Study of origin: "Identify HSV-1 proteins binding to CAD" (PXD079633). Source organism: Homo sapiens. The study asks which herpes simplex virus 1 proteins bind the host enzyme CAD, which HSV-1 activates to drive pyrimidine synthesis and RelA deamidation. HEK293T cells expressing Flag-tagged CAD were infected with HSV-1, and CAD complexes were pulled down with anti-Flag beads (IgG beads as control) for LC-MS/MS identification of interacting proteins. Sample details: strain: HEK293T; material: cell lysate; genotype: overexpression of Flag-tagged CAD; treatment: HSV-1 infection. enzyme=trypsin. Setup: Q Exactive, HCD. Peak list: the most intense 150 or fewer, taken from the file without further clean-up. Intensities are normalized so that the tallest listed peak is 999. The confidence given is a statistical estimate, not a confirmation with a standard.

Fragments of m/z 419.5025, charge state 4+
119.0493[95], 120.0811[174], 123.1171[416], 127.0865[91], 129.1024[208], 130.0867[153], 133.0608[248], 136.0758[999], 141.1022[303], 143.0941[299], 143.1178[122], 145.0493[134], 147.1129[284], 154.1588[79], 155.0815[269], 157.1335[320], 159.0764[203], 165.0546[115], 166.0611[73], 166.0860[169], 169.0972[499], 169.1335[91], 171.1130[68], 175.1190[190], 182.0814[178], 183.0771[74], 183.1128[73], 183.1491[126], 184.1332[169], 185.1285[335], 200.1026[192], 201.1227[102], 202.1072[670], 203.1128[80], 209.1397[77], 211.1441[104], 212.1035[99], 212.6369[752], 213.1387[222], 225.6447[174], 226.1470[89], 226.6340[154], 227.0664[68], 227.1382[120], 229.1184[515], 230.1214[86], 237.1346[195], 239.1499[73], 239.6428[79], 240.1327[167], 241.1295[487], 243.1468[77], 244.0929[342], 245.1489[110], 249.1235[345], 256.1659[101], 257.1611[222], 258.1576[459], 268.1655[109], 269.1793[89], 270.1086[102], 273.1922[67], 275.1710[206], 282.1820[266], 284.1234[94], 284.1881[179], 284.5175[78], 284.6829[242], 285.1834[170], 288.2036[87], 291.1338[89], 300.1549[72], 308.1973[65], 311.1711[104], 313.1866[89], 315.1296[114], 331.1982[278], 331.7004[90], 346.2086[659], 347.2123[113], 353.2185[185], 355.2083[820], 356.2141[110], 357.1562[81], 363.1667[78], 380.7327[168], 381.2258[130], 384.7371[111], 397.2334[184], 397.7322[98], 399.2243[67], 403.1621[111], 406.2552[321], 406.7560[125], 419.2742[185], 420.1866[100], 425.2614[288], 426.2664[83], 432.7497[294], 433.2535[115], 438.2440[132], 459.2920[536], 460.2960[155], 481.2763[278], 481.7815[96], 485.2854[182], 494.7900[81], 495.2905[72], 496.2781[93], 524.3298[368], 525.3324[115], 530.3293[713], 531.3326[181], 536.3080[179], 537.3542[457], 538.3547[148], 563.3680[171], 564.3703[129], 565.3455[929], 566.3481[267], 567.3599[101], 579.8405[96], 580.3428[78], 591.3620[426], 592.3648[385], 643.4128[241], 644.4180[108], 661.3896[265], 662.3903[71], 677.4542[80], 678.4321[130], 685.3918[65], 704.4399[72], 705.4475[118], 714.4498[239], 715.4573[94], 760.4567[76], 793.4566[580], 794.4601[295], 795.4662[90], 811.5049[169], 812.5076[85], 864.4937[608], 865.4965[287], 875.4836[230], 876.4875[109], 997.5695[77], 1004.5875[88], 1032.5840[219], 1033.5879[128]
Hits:
- TRPPIIDAPALALAQK: secure, 99%
Calculated monoisotopic mass: 1673.9828 Da; Intensity explained: 44%; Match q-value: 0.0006; Protein: Multifunctional protein CAD (CAD, P27708); Taxon: Homo sapiens; Observed mass: 1673.981 Da
Explained peaks:
b5 565.35
b3 355.21
y5 530.33
y3 346.21
b8 864.49
b7 793.46
y4 459.29
b2-17 241.13
b2 258.16
a5 537.35
y8^2+ 406.26
b7 13C 794.46
b8^2+ 432.75
b8 13C 865.50
y1 147.11
b9^2+ 481.28
b5 13C 566.35
internal PAL 282.18
y6 643.41
y7 714.45
y2-18 257.16
b10 1032.58
y1-18 129.10
y2 275.17
internal APAL 353.22
b7^2+ 397.23
y5 13C 531.33
internal PPIID 536.31
y8 811.50
internal APA 240.13
y4 13C 460.30
b4^2+ 226.63
y1-17 130.09
a5 13C 538.35
b6 678.43
b10 13C 1033.59
y8^2+ 13C 406.76
b8^2+ 13C 433.25
y3 13C 347.21
b3 13C 356.21
y6 13C 644.42
internal ALA 256.17
b7^2+ 13C 397.73
b9^2+ 13C 481.78
internal DAP 284.12
y7 13C 715.46
b7 13C2 795.47
internal LAQ 313.19
a10 1004.59
y8 13C 812.51
y10 997.57
internal IDA 300.15
internal PPI 308.20